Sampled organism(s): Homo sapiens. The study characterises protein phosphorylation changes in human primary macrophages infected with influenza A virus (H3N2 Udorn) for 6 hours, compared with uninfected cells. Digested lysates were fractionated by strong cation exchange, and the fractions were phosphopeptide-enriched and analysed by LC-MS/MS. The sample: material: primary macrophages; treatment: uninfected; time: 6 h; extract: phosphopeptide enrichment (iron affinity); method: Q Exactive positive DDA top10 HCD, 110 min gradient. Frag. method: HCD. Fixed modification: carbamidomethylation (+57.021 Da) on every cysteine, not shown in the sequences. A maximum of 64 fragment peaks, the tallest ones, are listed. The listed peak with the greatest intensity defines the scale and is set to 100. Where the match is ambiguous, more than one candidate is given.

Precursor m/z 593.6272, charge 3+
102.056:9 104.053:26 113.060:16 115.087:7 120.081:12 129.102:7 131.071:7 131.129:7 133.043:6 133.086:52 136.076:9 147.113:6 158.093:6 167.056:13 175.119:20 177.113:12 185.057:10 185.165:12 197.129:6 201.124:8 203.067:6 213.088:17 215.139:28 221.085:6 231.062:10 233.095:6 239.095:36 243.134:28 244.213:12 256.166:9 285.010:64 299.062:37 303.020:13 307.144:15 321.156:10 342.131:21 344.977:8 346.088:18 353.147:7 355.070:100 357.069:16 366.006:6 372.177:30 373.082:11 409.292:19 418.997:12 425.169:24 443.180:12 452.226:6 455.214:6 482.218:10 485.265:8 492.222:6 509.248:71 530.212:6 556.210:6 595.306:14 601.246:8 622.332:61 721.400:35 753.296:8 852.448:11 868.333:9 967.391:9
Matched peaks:
175.119 y1+
452.226 y3+
509.248 y4+
622.332 y5+
721.400 y6+
852.448 y7+
243.134 b2+
372.177 b3+
485.265 b4+
158.093 y1-NH3+
321.156 y2-NH3+
492.222 y4-NH3+
215.139 a2+
342.131 int(PDE)
443.180 int(PDET)
455.214 int(EIPD)
102.056 immonium E
104.053 immonium M
136.076 immonium Y
Match: IEEIPDETMVIGNYR
Conf.: 99%
PTMs: none; Molecular formula: C77H123N19O27S; Matched intensity: 36%; Backbone bonds with an ion: 9 of 14